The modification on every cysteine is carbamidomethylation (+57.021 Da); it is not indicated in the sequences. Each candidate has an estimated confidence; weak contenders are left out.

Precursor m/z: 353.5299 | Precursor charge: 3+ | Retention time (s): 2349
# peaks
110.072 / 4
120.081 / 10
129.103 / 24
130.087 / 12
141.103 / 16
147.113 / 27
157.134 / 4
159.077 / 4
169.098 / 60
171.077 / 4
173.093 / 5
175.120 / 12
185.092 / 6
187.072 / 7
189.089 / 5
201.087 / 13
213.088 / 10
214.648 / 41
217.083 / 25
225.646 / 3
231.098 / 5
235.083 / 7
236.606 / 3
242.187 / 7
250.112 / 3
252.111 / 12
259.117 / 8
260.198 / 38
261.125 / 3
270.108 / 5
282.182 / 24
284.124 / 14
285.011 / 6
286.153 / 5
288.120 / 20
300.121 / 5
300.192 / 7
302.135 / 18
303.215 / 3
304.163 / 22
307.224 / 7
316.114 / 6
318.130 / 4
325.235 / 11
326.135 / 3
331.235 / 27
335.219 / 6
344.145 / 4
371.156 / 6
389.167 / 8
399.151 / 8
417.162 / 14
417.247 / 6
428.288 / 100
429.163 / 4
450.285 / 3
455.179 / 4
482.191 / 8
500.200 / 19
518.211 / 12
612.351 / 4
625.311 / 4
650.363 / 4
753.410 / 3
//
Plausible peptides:
  TDAETLPALK, probability 0.99
Chemical formula: C46H79N11O17
Monoisotopic mass: 1057.5655 Da
Precursor mass error: +2.2 ppm
Backbone bonds with an ion: 8 of 9
Protein match: Bifunctional 3'-phosphoadenosine 5'-phosphosulfate synthase 1 (PAPSS1, O43252)
Protein positions: 249-258
Species: Homo sapiens
Neutral mass: 1057.568 Da
Residues the ladder does not order: T1-D2
Peak identities:
mz,ion
129.103,y1-H2O
130.087,y1-NH3
141.103,internal-PA-CO
147.113,y1
159.077,internal-DA-CO
169.098,internal-PA
173.093,internal-AE-CO
187.072,internal-DA
189.089,a2
201.087,internal-AE
213.088,internal-ET-H2O
214.648,y4 2+
217.083,b2
231.098,internal-ET
242.187,y2-H2O
260.198,y2
270.108,b3-H2O
282.182,internal-LPA
284.124,internal-AET-H2O
288.120,b3
302.135,internal-AET
316.114,internal-DAE
331.235,y3
389.167,a4
399.151,b4-H2O
417.162,b4
428.288,y4
500.200,b5-H2O
518.211,b5

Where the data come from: Sampled organism(s): Homo sapiens. Proteolytic enzyme: trypsin. Peptides were fragmented with HCD.